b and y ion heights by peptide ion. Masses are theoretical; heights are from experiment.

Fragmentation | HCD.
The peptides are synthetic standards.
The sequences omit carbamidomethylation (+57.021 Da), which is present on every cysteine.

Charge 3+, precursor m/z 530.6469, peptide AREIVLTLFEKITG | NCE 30
177.09 32 y2
341.72 5 b6^2
347.69 20 y6^2
357.19 3 b3
392.24 18 b7^2
404.23 6 y7^2
418.27 25 y4
470.27 28 b4
547.31 41 y5
569.34 100 b5
682.42 70 b6
694.38 87 y6
707.43 21 b12^2
783.47 66 b7
807.46 21 y7
896.56 29 b8
908.51 9 y8
1043.62 6 b9
1172.67 10 b10

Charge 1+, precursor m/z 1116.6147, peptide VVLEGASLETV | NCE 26
199.14 9 b2
219.13 3 y2
312.23 7 b3
348.18 5 y3
441.27 18 b4
498.29 13 b5
548.29 7 y5
569.33 70 b6
619.33 6 y6
656.36 65 b7
676.35 19 y7
769.45 58 b8
805.39 22 y8
898.49 100 b9
918.48 30 y9
999.54 42 b10

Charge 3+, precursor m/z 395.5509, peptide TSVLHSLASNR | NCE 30
175.12 30 y1
189.09 20 b2
289.16 6 y2
376.19 22 y3
392.71 66 y7^2
447.23 40 y4
449.25 20 y8^2
498.78 13 y9^2
538.30 3 b5
542.30 30 y10^2
560.32 31 y5
625.33 2 b6
647.35 100 y6
784.41 36 y7
897.49 13 y8

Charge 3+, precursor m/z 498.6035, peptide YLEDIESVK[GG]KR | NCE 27
175.12 1 y1
277.15 9 b2
303.21 1 y2
366.23 2 y5^2
430.75 3 y6^2
487.29 9 y7^2
544.81 15 y8^2
609.33 100 y9^2
644.42 2 y4
665.87 42 y10^2
731.45 7 y5
860.49 6 y6
1088.61 1 y8

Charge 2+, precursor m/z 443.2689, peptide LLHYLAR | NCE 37
175.12 37 y1
227.18 5 b2
246.16 8 y2
330.18 52 y5^2
359.24 34 y3
364.23 6 b3
522.30 100 y4
659.36 38 y5
772.45 8 y6

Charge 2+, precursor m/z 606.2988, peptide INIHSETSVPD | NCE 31
231.10 100 y2
478.28 4 b4
565.31 3 b5
694.35 4 b6
795.40 6 b7
882.43 6 b8
981.50 6 b9

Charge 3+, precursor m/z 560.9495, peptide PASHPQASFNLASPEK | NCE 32
147.11 15 y1
169.10 8 b2
256.13 9 b3
276.16 8 y2
309.65 51 b6^2
345.17 27 b7^2
373.21 100 y3
388.69 25 b8^2
393.19 44 b4
460.24 56 y4
462.22 7 b9^2
490.24 4 b5
519.24 39 b10^2
531.28 67 y5
532.27 9 y10^2
575.79 12 b11^2
618.30 9 b6
644.36 37 y6
644.83 31 y12^2
689.34 17 b7
713.36 4 y13^2
758.40 57 y7
776.37 34 b8
792.39 26 y15^2
905.47 25 y8
923.44 21 b9
992.50 28 y9
1037.48 43 b10
1063.54 36 y10
1191.60 3 y11
1288.65 17 y12

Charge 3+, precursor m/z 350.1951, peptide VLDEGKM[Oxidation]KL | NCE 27
132.10 7 y1
213.16 8 b2
260.20 5 y2
296.68 11 y5^2
328.19 2 b3
361.20 22 y6^2
407.23 10 y3
418.71 98 y7^2
475.25 100 y8^2
535.33 3 y4
592.35 26 y5
721.39 15 y6
836.42 22 y7

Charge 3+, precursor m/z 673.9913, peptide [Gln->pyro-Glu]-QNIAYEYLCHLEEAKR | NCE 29
175.12 8 y1
226.08 5 b2
339.17 54 b3
374.25 4 y3
410.20 42 b4
441.74 5 y7^2
503.29 3 y4
521.76 14 y8^2
573.27 6 b5
578.30 18 y9^2
632.34 6 y5
659.83 46 y10^2
702.31 2 b6
724.35 77 y11^2
745.42 6 y6
805.89 100 y12^2
841.40 66 y13^2
882.48 10 y7
897.95 2 y14^2
1042.51 8 y8
1155.59 2 y9
1318.66 2 y10

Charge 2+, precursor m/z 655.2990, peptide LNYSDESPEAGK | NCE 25
147.11 2 y1
204.13 12 y2
228.13 100 b2
275.17 10 y3
391.20 22 b3
404.21 2 y4
478.23 6 b4
501.27 26 y5
541.74 19 y10^2
588.30 26 y6
593.26 4 b5
598.76 10 y11^2
717.34 17 y7
722.30 3 b6
809.33 3 b7
832.37 39 y8
919.40 70 y9
1035.43 1 b9
1082.46 77 y10
1106.46 2 b10
1196.51 9 y11

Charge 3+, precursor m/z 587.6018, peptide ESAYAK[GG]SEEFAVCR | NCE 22
175.12 5 y1
217.08 21 b2
217.61 5 y3^2
253.13 12 y4^2
288.12 8 b3
326.67 31 y5^2
335.15 36 y2
382.68 2 b6^2
391.19 6 y6^2
434.22 73 y3
451.18 4 b4
455.71 3 y7^2
490.72 4 b8^2
499.22 13 y8^2
505.26 100 y4
522.22 4 b5
555.24 5 b9^2
620.29 68 y9^2
628.78 3 b10^2
652.32 95 y5
655.81 92 y10^2
664.29 3 b11^2
713.83 1 b12^2
737.34 57 y11^2
764.36 9 b6
772.86 44 y12^2
781.37 49 y6
816.38 13 y13^2
851.39 3 b7
910.41 12 y7
980.43 4 b8
997.44 21 y8
1109.47 5 b9
1239.58 3 y9

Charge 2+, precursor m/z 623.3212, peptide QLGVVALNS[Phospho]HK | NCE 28
147.11 43 y1
242.15 40 b2
284.17 24 y2
299.17 24 b3
398.24 23 b4
502.75 16 y9^2
678.30 28 y5
749.33 91 y6
848.40 100 y7
947.47 16 y8
1004.49 82 y9

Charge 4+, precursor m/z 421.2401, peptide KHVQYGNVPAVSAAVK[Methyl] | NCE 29
161.13 18 y1
245.16 6 y5^2
260.20 12 y2
266.16 2 b2
331.23 26 y3
357.19 1 b6^2
365.23 3 b3
378.73 8 y8^2
402.27 26 y4
414.21 28 b7^2
463.75 46 b8^2
489.30 100 y5
493.29 2 b4
512.27 15 b9^2
547.79 16 b10^2
588.37 34 y6
659.41 21 y7
713.37 4 b6
756.46 7 y8
827.42 32 b7
926.48 26 b8
1094.57 2 b10

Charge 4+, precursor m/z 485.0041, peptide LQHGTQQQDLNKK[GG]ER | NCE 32
175.12 21 y1
190.11 2 b3^2
242.15 9 b2
269.14 5 b5^2
304.16 30 y2
333.17 21 b6^2
337.70 17 y4^2
379.21 15 b3
394.72 32 y5^2
397.20 13 b7^2
436.23 8 b4
451.26 54 y6^2
461.23 4 b8^2
508.78 100 y7^2
520.27 4 y12^3
537.28 25 b5
546.30 67 y3
565.96 17 y13^3
572.81 54 y8^2
636.84 23 y9^2
665.34 37 b6
674.39 36 y4
700.87 3 y10^2
751.39 2 y11^2
779.90 14 y12^2
788.44 43 y5
793.40 12 b7
901.52 13 y6
1016.55 11 y7
1144.61 3 y8